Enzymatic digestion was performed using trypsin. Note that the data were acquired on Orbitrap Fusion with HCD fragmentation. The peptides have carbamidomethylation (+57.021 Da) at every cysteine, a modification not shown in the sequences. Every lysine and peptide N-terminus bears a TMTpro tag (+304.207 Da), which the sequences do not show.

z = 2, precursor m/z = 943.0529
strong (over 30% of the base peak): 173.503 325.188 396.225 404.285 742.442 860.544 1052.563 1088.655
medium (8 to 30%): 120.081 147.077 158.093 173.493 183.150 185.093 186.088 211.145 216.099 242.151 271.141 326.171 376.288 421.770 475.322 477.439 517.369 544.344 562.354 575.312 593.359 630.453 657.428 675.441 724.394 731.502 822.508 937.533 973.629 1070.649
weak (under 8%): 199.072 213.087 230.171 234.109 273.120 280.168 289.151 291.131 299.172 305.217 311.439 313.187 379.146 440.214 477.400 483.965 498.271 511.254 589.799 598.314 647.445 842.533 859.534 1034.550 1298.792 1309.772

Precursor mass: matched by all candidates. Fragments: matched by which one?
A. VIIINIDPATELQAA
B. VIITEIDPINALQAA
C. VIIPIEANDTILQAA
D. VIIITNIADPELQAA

VIITEIDPINALQAA, candidate B. Compare the matched b and y ions: 4 for A, 9 for B, 4 for C and 4 for D.

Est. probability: 0.99
Fragment ions:
289.151	y3
404.285	b1
517.369	b2
630.453	b3
731.502	b4
860.544	b5
973.629	b6
1088.655	b7
1298.792	b9
271.141	y3-H2O
842.533	b5-H2O
1070.649	b7-H2O
376.288	a1
299.172	int(INA)
313.187	int(ALQ)
325.188	int(PIN)
326.171	int(IDP)
396.225	int(PINA)
440.214	int(DPIN)
305.217	intact tag